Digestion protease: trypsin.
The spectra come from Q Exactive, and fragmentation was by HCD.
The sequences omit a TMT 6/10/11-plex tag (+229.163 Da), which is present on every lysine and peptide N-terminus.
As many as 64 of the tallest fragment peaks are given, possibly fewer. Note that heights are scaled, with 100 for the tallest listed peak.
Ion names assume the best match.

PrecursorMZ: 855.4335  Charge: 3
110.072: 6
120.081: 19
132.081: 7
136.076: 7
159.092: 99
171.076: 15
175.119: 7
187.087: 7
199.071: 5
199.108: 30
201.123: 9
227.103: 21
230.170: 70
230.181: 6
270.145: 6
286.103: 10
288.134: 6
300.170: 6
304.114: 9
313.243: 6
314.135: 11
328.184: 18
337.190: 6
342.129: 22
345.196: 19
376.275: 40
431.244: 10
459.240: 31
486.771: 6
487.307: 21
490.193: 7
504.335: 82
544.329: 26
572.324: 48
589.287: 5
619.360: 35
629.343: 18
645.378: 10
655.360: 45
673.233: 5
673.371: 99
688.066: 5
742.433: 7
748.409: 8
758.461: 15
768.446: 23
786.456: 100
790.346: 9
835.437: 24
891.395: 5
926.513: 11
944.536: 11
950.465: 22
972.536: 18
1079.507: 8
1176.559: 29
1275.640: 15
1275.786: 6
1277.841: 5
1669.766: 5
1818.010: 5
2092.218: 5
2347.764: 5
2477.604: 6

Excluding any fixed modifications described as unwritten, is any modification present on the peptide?
None.

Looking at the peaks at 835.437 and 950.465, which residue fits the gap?
The spacing of 115.028 matches aspartate (D), whose residue mass is 115.027.

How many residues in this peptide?
18 residues.

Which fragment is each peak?
- 376.275: y1
- 504.335: y2
- 619.360: y3
- 748.409: y4
- 835.437: y5
- 950.465: y6
- 1079.507: y7
- 1176.559: y8
- 345.196: b1
- 459.240: b2
- 572.324: b3
- 673.371: b4
- 786.456: b5
- 972.536: b6
- 1275.640: b9
- 487.307: y2-NH3
- 655.360: b4-H2O
- 768.446: b5-H2O
- 431.244: a2
- 544.329: a3
- 645.378: a4
- 758.461: a5
- 944.536: a6
- 199.108: internal PE-CO
- 227.103: internal PE
- 286.103: internal TSD-H2O
- 288.134: internal WT
- 300.170: internal LW
- 304.114: internal TSD
- 342.129: internal PED
- 490.193: internal WTSD
- 673.233: internal PEDSED
- 159.092: imm W
- 230.170: whole tag

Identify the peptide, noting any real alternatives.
{"DNLTLWTSDIPEDSEDQK": "99%"}

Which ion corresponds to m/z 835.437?
m/z 835.437 = y5; the last 5 residues (SEDQK), charge 1+.

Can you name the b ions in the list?
b1, b2, b3, b4, b5, b6 and b9.

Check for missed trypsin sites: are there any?
It has none.

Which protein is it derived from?
14-3-3 protein 9 (KIW84_056672, A0A9D4X3V0, Pisum sativum), residues 230 to 247.